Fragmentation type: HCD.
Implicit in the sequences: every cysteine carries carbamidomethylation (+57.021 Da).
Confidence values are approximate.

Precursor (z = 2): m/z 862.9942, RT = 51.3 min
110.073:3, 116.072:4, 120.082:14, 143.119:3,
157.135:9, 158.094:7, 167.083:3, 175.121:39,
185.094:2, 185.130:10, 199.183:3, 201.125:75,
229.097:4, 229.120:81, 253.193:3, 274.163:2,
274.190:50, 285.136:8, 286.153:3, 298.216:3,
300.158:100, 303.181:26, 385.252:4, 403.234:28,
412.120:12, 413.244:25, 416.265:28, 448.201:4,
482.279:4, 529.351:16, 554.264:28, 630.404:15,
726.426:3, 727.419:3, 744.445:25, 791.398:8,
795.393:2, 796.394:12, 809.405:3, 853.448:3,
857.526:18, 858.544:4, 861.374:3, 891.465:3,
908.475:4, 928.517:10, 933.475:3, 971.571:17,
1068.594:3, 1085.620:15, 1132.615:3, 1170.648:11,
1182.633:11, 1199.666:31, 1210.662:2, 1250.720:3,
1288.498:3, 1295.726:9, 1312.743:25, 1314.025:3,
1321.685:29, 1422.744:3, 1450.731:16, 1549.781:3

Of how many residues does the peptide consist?
It contains 15 residues.

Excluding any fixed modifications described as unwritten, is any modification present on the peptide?
Yes. On the peptide: deamidation on N1.

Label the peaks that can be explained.
157.135 int IA-28; 158.094 y1-17; 175.121 y1; 185.130 int IA; 201.125 a2; 229.097 int NN; 229.120 b2; 286.153 y2-17; 298.216 int IAI; 300.158 b3; 303.181 y2; 413.244 b4; 416.265 y3; 529.351 y4; 630.404 y5; 726.426 y6-18; 727.419 y6-17; 744.445 y6; 857.526 y7; 971.571 y8; 1068.594 y9-17; 1085.620 y9; 1182.633 y10-17; 1199.666 y10; 1295.726 y11-17; 1312.743 y11

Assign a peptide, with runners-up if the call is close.
N[Deamidated]IAILNNNLNTLIQR (prob. 99%)

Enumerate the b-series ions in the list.
b2, b3 and b4.

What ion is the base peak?
It is b3 at m/z 300.158: the first 3 residues (NIA), charge 1+.

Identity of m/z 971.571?
m/z: 971.571 | Ion: y8 | Description: the last 8 residues (NLNTLIQR), charge 1+